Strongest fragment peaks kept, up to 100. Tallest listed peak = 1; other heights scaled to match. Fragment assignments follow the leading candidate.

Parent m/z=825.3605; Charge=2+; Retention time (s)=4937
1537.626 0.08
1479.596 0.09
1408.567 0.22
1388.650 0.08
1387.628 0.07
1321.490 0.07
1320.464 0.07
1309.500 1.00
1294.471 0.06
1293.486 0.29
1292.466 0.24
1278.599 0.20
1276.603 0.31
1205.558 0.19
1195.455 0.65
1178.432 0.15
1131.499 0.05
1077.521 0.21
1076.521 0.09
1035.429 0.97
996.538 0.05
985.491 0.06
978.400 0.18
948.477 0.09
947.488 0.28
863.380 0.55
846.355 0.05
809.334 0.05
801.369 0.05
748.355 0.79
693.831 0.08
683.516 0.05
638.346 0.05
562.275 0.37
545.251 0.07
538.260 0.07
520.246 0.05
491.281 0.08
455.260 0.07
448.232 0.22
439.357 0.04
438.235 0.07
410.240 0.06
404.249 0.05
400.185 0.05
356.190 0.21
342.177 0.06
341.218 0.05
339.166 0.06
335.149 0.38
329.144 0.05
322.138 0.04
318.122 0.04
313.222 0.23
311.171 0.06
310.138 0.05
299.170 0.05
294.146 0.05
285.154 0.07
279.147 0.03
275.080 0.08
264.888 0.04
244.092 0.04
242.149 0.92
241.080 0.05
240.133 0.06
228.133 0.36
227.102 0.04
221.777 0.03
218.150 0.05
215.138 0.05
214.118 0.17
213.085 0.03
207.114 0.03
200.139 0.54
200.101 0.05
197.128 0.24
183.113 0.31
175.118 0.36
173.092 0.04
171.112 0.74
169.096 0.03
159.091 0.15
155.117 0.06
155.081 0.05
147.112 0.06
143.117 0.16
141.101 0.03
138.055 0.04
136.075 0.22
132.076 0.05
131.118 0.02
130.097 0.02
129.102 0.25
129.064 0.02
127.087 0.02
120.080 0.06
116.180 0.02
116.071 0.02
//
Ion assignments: 129.064: int GA | 143.117: a2 | 159.091: immonium W | 171.112: b2 | 175.118: y1 | 200.139: int NL-CO | 214.118: int VN | 228.133: int NL | 242.149: b3 | 275.080: int NC[Carbamidomethyl] | 285.154: int AVN | 313.222: a4 | 318.122: y2-NH3 | 335.149: y2 | 341.218: b4 | 342.177: int GAVN | 438.235: b5-NH3 | 448.232: y3 | 455.260: b5 | 545.251: y4-NH3 | 562.275: y4 | 748.355: y5 | 846.355: y6-NH3 | 863.380: y6 | 978.400: y7 | 1035.429: y8 | 1178.432: y9-NH3 | 1195.455: y9 | 1292.466: y10-NH3 | 1309.500: y10 | 1408.567: y11 | 1479.596: y12
Candidate sequences:
1. IGAVNC[Carbamidomethyl]GDDWNLC[Carbamidomethyl]R (firm, 99%)
Modifications: carbamidomethylation on C6 and carbamidomethylation on C13
Molecular formula: C67H104N22O23S2
Explained intensity: 64%
Bonds covered: 12 of 13
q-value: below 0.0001
Neutral mass: 1648.706 Da

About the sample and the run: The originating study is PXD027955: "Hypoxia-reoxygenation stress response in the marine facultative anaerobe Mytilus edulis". Sample species: Mytilus edulis. Experimental condition: material: digestive gland mitochondria; extract: phosphoprotein enrichment; treatment: normoxic control. Proteins were digested with trypsin. Source instrument: Q Exactive.